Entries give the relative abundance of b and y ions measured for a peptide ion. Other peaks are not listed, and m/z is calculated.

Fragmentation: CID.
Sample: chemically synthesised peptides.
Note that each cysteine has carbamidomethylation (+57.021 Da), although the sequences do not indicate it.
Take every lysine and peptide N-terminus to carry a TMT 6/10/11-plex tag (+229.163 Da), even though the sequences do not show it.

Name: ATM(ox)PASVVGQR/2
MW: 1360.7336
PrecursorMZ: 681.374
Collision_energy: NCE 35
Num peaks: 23
301.207 35 b1
303.178 2 y2
358.706 8 y7++
360.199 9 y3
402.255 36 b2
407.233 3 y8++
459.267 16 y4
480.750 1 y9++
531.274 4 y10++
549.290 43 b3
558.336 8 y5
645.368 9 y6
646.343 4 b4
716.405 5 y7
717.380 10 b5
804.412 10 b6
813.458 100 y8
903.481 21 b7
960.493 15 y9
1002.549 30 b8
1059.571 5 b9
1061.541 24 y10
1187.629 17 b10

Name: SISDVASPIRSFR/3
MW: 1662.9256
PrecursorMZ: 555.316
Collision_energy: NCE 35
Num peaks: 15
175.119 1 y1
388.232 1 y6++
409.219 1 y3
430.286 2 b2
431.748 2 y7++
467.267 2 y8++
517.318 100 b3
628.364 1 b10++
632.345 41 b4
671.880 1 b11++
674.373 2 y12++
731.414 8 b5
745.414 8 b12++
802.451 2 b6
889.483 1 b7

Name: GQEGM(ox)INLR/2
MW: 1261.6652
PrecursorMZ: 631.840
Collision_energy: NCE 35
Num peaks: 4
544.293 67 b3
601.314 100 b4
719.387 33 y6
748.350 17 b5

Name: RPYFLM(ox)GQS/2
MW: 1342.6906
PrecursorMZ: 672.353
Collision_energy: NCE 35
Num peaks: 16
291.130 1 y3
386.271 22 b1
397.232 2 b4++
438.165 2 y4
453.774 10 b5++
527.291 19 b6++
551.249 3 y5
555.802 6 b7++
619.831 100 b8++
646.387 6 b3
698.318 2 y6
793.456 7 b4
906.540 10 b5
958.434 13 y8
1053.575 4 b6
1110.597 2 b7

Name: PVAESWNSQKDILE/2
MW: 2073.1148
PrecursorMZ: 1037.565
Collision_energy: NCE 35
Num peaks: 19
426.291 7 b2
497.328 6 b3
626.371 11 b4
713.403 6 b5
793.441 11 b10++
846.513 4 y5
850.954 100 b11++
899.482 7 b6
907.496 44 b12++
974.572 5 y6
1013.525 4 b7
1061.604 4 y7
1100.557 1 b8
1175.647 4 y8
1228.616 2 b9
1361.726 3 y9
1448.758 4 y10
1577.801 1 y11
1648.838 1 y12

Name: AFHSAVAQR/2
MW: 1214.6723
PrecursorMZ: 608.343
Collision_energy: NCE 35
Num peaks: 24
175.119 9 y1
272.664 1 y5++
301.207 73 b1
303.178 5 y2
336.687 27 b4++
372.206 56 b5++
374.215 13 y3
384.709 4 y7++
421.740 52 b6++
448.276 75 b2
457.258 43 b7++
458.243 7 y8++
473.283 14 y4
521.288 26 b8++
544.320 29 y5
585.335 55 b3
631.352 75 y6
672.367 30 b4
743.404 53 b5
768.411 100 y7
842.472 75 b6
913.509 50 b7
915.480 98 y8
1041.568 52 b8

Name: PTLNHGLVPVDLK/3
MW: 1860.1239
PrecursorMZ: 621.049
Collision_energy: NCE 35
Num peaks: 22
376.276 6 y1
396.732 5 b5++
400.758 23 y5++
425.243 30 b6++
450.292 5 y6++
481.785 54 b7++
489.360 9 y2
531.319 91 b8++
579.845 2 b9++
603.874 3 y9++
604.387 13 y3
655.398 3 b4
686.893 7 b11++
703.455 5 y4
743.435 4 b12++
792.457 3 b5
800.508 100 y5
899.576 7 y6
962.562 2 b7
1012.660 1 y7
1061.630 10 b8
1069.682 1 y8

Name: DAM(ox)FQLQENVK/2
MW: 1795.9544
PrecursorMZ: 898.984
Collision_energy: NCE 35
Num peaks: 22
345.197 70 b1
376.276 100 y1
416.234 30 b2
475.344 27 y2
563.270 23 b3
589.387 82 y3
617.853 11 y8++
710.338 23 b4
718.430 66 y4
726.890 5 y10++
838.397 50 b5
846.488 86 y5
951.481 41 b6
959.572 84 y6
1079.539 30 b7
1087.631 43 y7
1208.582 36 b8
1234.699 59 y8
1322.625 20 b9
1381.735 14 y9
1421.693 48 b10
1452.772 34 y10

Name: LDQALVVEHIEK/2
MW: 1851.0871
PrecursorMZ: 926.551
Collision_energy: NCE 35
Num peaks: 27
343.254 100 b1
376.276 48 y1
458.281 37 b2
505.318 17 y2
586.340 13 b3
598.366 4 y8++
617.853 2 b9++
618.402 17 y3
657.377 19 b4
674.395 4 b10++
697.914 2 y10++
738.917 4 b11++
755.461 37 y4
770.461 33 b5
869.529 38 b6
884.504 23 y5
968.598 23 b7
983.572 35 y6
1082.641 21 y7
1097.640 27 b8
1195.725 15 y8
1234.699 13 b9
1266.762 10 y9
1347.783 10 b10
1394.820 17 y10
1476.826 23 b11
1509.847 90 y11

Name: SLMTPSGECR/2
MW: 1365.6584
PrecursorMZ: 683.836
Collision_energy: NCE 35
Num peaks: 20
317.202 14 b1
335.150 48 y2
403.677 2 y7++
430.286 22 b2
464.192 3 y3
469.197 2 y8++
521.214 6 y4
525.739 2 y9++
561.327 37 b3
608.246 5 y5
662.374 100 b4
705.298 43 y6
759.427 2 b5
806.346 26 y7
846.459 18 b6
903.481 8 b7
937.387 23 y8
1032.523 57 b8
1050.471 21 y9
1192.554 11 b9

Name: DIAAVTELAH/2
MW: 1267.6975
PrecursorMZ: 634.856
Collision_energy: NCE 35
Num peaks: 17
227.114 12 y2
340.198 6 y3
345.197 5 b1
458.281 4 b2
469.241 3 y4
529.318 8 b3
570.288 7 y5
600.355 22 b4
669.357 2 y6
699.424 36 b5
740.394 2 y7
800.472 11 b6
811.431 2 y8
924.515 2 y9
929.514 51 b7
1042.598 48 b8
1113.635 100 b9

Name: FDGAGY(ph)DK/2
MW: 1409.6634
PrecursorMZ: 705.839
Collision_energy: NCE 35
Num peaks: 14
376.276 51 y1
377.239 17 b1
491.303 7 y2
492.266 100 b2
549.287 8 b3
620.324 11 b4
677.346 5 b5
734.332 2 y3
791.354 13 y4
862.391 8 y5
919.412 84 y6
920.375 31 b6
1034.439 11 y7
1035.402 51 b7